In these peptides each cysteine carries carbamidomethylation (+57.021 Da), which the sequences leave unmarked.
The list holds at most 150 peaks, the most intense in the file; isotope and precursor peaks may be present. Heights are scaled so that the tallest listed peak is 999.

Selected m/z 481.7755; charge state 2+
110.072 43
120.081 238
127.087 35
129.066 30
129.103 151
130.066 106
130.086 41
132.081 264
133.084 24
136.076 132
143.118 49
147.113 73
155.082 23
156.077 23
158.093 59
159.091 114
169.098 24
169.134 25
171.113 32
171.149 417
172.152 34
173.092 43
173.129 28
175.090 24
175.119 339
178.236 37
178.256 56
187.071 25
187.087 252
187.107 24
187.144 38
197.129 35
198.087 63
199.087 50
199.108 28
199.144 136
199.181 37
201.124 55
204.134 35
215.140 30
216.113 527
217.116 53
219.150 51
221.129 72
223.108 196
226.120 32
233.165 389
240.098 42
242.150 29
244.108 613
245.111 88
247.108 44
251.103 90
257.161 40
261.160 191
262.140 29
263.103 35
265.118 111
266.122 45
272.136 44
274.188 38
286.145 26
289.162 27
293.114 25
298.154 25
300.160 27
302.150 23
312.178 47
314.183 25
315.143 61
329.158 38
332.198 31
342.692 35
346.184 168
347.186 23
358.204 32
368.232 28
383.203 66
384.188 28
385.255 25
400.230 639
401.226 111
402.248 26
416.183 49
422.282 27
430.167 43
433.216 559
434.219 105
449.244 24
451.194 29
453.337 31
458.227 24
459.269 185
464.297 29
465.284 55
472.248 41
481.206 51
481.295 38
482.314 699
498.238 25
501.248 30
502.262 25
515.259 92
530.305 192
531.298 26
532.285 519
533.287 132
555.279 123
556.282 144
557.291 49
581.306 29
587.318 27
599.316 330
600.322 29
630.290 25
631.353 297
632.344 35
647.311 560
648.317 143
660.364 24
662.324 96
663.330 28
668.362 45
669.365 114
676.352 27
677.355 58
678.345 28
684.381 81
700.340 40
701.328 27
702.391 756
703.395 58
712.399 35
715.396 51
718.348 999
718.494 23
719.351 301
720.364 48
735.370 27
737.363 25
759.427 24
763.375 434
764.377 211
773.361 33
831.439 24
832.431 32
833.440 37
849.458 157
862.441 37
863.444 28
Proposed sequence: LFATAGAGVR (prob. 99%)
Chemical formula: C43H71N13O12
Theoretical neutral mass: 961.5345 Da
Intensity explained: 20%
Backbone bonds with an ion: 9 of 9
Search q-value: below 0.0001
Order not fixed by the main ion series: none
Annotated peaks: 175.119 (y1), 274.188 (y2), 402.248 (y4), 459.269 (y5), 530.305 (y6), 631.353 (y7), 702.391 (y8), 849.458 (y9), 261.160 (b2), 332.198 (b3), 632.344 (b7), 158.093 (y1-17), 257.161 (y2-17), 684.381 (y8-18), 342.692 (y8-18^2+), 832.431 (y9-17), 314.183 (b3-18), 233.165 (a2), 120.081 (immonium F), 703.395 (y8 13C)
Another precursor seems to contribute: GWADVSGGGR [z=2] - 244.108 (b2), 289.162 (y3), 346.184 (y4), 433.216 (y5), 532.285 (y6), 647.311 (y7), 718.348 (y8)

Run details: Sample species: Moorella thermoacetica ATCC 39073. Experimental condition: strain: ATCC 39073. Proteins were proteolysed with trypsin. Instrument: Orbitrap Fusion Lumos, HCD.